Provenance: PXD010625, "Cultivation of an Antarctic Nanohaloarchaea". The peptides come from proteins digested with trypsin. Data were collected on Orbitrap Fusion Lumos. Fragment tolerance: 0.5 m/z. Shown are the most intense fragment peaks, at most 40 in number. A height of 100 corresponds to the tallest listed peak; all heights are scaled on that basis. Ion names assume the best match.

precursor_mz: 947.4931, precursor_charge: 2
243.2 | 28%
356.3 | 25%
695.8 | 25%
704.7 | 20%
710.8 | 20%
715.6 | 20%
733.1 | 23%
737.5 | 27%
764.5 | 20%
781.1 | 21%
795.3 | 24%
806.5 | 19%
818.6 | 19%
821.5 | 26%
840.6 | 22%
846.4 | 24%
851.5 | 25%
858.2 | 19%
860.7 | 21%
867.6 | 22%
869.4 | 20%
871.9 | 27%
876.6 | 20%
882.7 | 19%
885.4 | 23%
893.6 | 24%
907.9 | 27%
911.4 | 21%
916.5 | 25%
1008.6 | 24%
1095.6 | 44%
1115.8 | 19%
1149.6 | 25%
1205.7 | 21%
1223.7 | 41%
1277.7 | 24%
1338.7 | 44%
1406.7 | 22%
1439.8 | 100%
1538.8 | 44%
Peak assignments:
ion	m/z
y6	764.5
y7 +E	893.6
y8 +D	1008.6
y9 +S	1095.6
y10 +Q	1223.7
y11 +D	1338.7
y12 +T	1439.8
y13 +V	1538.8
b2 +IE	243.2
b3 +I	356.3
b12	1406.7
y7-NH3	876.6
y10-H2O	1205.7
b8-NH3	869.4
Best hit: IEIVTDQSDEYLTVLR [99%]
Calculated mass: 1892.9731 Da
Error: -0.8 ppm
Explained intensity: 45%
Measured neutral mass: 1892.972 Da
Order not shown by the fragments: I1-E2, Y11-L12, T13-R16